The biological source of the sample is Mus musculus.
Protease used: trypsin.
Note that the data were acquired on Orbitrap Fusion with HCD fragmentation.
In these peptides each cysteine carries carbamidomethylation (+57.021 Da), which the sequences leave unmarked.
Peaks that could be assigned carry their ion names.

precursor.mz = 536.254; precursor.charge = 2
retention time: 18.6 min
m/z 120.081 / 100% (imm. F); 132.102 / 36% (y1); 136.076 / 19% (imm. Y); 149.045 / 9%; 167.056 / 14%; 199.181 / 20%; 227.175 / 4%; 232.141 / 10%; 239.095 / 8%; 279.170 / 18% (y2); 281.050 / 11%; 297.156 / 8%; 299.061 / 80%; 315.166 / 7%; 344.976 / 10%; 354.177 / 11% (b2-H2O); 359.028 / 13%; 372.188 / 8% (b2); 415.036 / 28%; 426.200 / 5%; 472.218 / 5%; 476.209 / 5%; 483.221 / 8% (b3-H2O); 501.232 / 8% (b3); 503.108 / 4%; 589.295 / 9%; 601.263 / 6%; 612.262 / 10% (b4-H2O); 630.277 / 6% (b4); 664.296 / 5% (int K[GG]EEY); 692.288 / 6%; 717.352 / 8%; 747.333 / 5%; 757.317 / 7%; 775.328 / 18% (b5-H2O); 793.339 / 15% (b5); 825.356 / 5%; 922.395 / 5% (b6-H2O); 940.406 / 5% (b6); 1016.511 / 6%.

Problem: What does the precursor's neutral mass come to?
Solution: 1070.493 Da, i.e. (m/z − 1.00728) × 2.

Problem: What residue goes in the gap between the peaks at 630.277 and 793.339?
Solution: Spacing 163.062 -> tyrosine (Y), residue mass 163.063.

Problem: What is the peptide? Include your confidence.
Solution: EK[GG]EEYFI
Confidence: 99%

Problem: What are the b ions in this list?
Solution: b2, b3, b4, b5 and b6.